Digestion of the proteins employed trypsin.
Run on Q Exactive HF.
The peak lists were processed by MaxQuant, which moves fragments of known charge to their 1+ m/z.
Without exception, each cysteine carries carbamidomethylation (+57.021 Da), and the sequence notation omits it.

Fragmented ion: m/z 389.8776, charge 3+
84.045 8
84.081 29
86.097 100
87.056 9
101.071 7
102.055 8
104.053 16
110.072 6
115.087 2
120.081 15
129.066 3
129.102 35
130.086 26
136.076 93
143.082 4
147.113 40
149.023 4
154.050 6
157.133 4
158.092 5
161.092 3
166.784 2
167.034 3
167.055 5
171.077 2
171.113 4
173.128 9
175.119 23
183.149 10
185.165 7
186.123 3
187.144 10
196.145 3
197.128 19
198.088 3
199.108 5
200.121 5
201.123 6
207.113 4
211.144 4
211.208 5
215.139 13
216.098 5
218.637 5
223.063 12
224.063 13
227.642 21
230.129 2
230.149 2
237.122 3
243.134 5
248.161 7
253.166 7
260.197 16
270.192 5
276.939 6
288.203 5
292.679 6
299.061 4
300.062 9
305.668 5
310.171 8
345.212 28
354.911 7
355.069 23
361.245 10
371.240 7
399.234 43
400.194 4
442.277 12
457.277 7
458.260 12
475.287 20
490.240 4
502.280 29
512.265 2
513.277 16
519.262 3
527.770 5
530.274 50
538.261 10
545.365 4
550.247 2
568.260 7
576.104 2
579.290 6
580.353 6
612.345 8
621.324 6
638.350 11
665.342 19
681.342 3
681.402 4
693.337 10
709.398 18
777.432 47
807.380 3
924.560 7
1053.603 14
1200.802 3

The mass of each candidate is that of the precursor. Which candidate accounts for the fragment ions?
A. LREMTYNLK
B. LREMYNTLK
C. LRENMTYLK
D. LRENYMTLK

Option B, LREMYNTLK. Matched b and y ion counts: 8 for A, 12 for B, 7 for C and 9 for D.

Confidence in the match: firm
Identified fragments:
84.045,immonium E-18
84.081,immonium K-17
86.097,immonium L/I
87.056,immonium N
102.055,immonium E
104.053,immonium M
129.102,y1-18
130.086,y1-17
136.076,immonium Y
147.113,y1
187.144,TL-28 internal
197.128,TL-18 internal
198.088,NT-18 internal
200.121,b3^2
215.139,TL internal
216.098,NT internal
253.166,b2-17
260.197,y2
270.192,b2
361.245,y3
371.240,a3
399.234,b3
457.277,y4-18
458.260,y4-17
475.287,y4
502.280,a4
512.265,b4-18
519.262,y8-17^2
527.770,y8^2
530.274,b4
621.324,y5-17
638.350,y5
665.342,a5
693.337,b5
807.380,b6